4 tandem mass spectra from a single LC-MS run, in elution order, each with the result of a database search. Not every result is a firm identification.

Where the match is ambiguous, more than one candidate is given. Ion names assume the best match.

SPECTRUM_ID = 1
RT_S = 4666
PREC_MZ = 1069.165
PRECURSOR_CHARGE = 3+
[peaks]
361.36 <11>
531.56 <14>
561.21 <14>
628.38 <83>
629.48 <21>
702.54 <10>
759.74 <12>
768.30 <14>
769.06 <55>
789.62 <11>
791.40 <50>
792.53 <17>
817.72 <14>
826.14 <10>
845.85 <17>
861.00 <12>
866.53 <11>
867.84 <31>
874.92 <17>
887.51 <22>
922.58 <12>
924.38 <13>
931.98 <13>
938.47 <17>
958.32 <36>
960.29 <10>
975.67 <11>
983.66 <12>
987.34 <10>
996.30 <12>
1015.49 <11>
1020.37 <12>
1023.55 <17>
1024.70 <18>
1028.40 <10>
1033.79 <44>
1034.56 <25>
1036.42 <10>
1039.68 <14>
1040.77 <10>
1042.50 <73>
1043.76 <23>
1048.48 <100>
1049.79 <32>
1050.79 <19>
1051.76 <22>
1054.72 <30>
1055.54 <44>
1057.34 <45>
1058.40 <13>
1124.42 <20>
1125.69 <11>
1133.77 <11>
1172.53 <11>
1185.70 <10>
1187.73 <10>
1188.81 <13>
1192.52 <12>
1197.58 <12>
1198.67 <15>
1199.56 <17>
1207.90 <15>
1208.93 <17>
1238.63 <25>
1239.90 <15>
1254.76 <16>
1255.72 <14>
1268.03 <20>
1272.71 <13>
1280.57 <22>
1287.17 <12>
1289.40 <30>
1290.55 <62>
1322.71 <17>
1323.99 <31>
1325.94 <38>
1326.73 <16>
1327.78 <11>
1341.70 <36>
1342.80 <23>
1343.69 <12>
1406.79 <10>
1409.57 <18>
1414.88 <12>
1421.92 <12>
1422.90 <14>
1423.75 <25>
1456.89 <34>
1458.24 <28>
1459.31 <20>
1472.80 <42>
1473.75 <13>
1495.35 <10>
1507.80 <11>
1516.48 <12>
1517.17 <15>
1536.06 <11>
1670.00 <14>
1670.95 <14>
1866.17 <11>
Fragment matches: y6+ (628.38), b8-NH3+ (1042.50), y7+ (791.40), b18++ (1033.79), y14+ (1472.80), y13+ (1341.70), y26-H2O++ (1456.89), b14++ (867.84), y13+ isotope (1342.80), y6+ isotope (629.48), y25++ (1409.57), b18-H2O++ (1024.70), y8+ (938.47), y7+ isotope (792.53), y12+ (1254.76), y12+ isotope (1255.72), y9+ (1039.68), y14+ isotope (1473.75), b27++ (1516.48), y11+ (1197.58), y3+ or a3+ (361.36), b20-H2O++ (1125.69), b9+ (1172.53), b11+ (1406.79), y9+ isotope (1040.77)
Likeliest peptide: C[Carbamidomethyl]DIDIRK[Carbamyl]DLYANNVMSGGTTM[Oxidation]YPGIADR (70%); or C[Carbamidomethyl]DIDIRK[Carbamyl]DLYANNVM[Oxidation]SGGTTMYPGIADR (10%); or [Carbamyl]-C[Carbamidomethyl]DIDIRKDLYANNVMSGGTTM[Oxidation]YPGIADR (5%)
Localization is not certain.

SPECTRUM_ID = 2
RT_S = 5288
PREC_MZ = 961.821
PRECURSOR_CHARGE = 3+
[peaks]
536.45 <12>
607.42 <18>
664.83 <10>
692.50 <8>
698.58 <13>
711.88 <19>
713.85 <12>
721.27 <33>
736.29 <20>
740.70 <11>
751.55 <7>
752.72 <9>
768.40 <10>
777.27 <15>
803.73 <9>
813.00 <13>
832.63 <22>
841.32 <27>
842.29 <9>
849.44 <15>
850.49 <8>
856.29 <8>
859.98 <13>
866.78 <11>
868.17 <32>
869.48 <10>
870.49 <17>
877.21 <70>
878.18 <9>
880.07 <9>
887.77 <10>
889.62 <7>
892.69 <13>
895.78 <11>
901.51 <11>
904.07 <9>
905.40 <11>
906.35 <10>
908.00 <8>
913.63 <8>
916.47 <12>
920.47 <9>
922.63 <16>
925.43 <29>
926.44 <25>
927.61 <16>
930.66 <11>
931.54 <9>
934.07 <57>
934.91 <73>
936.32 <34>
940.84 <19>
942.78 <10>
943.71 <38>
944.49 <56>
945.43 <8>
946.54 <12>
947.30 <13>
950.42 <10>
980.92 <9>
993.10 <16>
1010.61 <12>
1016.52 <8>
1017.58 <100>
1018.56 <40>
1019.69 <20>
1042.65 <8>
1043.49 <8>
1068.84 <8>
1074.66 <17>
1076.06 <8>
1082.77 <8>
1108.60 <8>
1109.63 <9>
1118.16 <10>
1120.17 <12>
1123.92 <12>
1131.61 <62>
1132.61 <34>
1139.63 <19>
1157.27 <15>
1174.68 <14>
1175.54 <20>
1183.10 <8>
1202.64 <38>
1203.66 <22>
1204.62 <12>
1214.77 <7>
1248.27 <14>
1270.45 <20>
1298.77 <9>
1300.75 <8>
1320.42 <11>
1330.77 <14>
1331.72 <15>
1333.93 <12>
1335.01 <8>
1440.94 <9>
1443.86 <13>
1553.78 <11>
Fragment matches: y10+ (1017.58), b16++ (877.21), y11+ (1131.61), b17++ (934.07), y10+ isotope (1018.56), y12+ (1202.64), y11+ isotope (1132.61), b13++ (721.27), b16-H2O++ (868.17), y12+ isotope (1203.66), y7+ (736.29), y24++ (1270.45), y6+ (607.42), b20++ (1074.66), y13+ isotope (1331.72), y8+ (849.44), b22++ (1174.68), y13+ (1330.77), b23++ (1248.27), y14+ (1443.86), y5+ (536.45), b25++ (1333.93), b14+ (1553.78), y9+ (920.47), y8+ isotope (850.49)
Likeliest peptide: DQTPGK[Carbamidomethyl]GTLEDQIIQANPALEAFGNAK (40%); or DQTPGKGTLE[Carbamidomethyl]DQIIQANPALEAFGNAK (15%); or DQTPGKGTLED[Carbamidomethyl]QIIQANPALEAFGNAK (10%)
Localization is not certain.

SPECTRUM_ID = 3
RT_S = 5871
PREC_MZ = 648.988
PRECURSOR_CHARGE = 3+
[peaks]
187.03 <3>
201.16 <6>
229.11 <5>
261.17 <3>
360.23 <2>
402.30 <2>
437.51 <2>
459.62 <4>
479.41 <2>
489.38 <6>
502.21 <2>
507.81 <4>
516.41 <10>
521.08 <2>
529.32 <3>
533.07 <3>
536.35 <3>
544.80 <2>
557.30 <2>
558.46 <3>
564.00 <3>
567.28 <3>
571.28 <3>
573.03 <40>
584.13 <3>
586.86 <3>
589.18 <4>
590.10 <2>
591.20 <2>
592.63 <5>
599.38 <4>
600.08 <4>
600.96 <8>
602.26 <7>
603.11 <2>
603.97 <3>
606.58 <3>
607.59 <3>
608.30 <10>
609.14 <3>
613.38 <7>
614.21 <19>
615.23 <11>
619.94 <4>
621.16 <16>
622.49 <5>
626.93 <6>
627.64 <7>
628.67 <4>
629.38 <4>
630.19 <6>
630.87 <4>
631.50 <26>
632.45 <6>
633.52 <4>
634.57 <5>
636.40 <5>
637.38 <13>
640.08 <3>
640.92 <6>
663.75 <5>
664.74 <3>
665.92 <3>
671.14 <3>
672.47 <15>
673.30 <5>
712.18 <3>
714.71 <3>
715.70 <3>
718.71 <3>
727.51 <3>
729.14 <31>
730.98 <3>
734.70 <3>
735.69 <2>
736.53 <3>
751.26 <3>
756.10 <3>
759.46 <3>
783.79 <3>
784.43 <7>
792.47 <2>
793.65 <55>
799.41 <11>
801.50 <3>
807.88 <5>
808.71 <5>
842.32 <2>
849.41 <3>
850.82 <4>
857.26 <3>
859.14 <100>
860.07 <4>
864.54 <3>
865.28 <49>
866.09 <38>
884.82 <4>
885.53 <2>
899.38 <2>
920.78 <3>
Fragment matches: y14++ (859.14), y13++ (793.65), y9++ (573.03), y12++ (729.14), y11++ (672.47), y10++ (608.30), y8++ (516.41), b5+ (602.26), b5+ isotope (603.11), b3+ (360.23)
Likeliest peptide: DLMELQALIDSH[Carbamidomethyl]FEAR (50%); or DLMELQALIDSHFE[Carbamidomethyl]AR (20%)
Localization is not certain.

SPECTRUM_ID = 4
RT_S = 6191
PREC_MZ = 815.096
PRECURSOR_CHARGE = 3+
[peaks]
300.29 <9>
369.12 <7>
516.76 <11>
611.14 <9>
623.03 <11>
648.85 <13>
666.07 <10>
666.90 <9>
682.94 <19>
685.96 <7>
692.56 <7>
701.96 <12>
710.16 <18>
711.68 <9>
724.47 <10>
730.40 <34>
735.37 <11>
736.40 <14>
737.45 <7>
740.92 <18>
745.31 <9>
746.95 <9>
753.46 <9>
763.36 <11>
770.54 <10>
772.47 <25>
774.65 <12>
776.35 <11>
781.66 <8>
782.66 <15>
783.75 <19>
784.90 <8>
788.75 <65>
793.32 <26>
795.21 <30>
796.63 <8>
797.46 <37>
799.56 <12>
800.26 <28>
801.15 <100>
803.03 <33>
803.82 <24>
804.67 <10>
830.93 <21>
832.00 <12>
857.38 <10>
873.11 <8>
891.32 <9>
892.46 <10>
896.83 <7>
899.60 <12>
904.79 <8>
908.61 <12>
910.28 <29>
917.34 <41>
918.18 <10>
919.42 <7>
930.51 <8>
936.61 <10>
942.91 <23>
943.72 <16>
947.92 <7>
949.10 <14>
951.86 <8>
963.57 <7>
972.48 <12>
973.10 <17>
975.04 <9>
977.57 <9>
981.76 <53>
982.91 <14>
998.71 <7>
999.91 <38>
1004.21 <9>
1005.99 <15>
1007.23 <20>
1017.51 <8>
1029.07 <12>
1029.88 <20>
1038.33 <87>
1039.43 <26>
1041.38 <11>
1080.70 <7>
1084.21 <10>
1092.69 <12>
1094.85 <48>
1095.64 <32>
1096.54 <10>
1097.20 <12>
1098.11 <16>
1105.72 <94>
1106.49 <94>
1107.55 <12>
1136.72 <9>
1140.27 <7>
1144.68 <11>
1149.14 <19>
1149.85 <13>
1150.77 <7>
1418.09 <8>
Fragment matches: b19++ (1105.72), y18++ (1038.33), y17++ (981.76), y19++ (1094.85), y16++ (917.34), y19+++ or y7-NH3+ (730.40), y14++ (830.93), b20++ (1149.14), y12++ (710.16), b16++ (949.10), y13++ (774.65), y13+++ or y9++ (516.76), y20+++ (763.36), b18++ (1041.38), b3+ (369.12), b20-H2O++ (1140.27), y18+++ (692.56)
Likeliest peptide: [Carbamyl]-LVIIEGDLERTEERAELAESK (80%)

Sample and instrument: The biological material was derived from Mus musculus. The digesting enzyme was trypsin. Which instrument and fragmentation? LTQ Orbitrap Elite and CID. Expect fragment mass errors of up to 0.5 m/z.